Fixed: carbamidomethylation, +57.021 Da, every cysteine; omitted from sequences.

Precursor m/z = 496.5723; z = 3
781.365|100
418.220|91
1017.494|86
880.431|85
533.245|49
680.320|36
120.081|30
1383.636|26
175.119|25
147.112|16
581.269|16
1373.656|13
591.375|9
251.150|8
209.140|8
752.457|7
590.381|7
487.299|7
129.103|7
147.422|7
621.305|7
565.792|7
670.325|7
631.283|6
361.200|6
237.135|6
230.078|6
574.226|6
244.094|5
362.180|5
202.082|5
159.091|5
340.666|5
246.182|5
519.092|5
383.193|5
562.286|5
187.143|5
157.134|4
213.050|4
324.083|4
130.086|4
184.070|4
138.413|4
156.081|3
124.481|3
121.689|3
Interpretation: NDQIHVTFDGWR
Est. probability: 0.99
Competing matches: n/a
Theoretical neutral mass: 1486.6953 Da
Error: -0.2 ppm
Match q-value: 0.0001
Order taken from the database: none
Assigned peaks: 175.119 y1 | 361.200 y2 | 418.220 y3 | 533.245 y4 | 680.320 y5 | 340.666 y5^2 | 781.365 y6 | 880.431 y7 | 1017.494 y8 | 565.792 y9^2 | 1373.656 y11 | 230.078 b2 | 621.305 y10-17^2 | 213.050 b2-17 | 202.082 a2 | 209.140 int. HV-28 | 237.135 int. HV | 244.094 int. DQ | 251.150 int. IH | 120.081 imm F | 159.091 imm W

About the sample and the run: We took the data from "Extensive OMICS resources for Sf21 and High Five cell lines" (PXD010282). Species in the dataset: Spodoptera frugiperda and Trichoplusia ni. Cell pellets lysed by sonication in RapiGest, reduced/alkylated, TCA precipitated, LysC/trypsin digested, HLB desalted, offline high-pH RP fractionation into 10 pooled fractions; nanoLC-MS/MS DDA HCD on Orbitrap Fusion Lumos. The sample: strain: High Five; material: cells; extract: tryptic peptides, high pH reversed-phase prefractionated; method: MaxQuant Andromeda peak list, HCD FTMS. Enzymatic digestion was performed using trypsin. These are deconvoluted peaks, so an ion of higher charge, the precursor included, can appear at its 1+ m/z.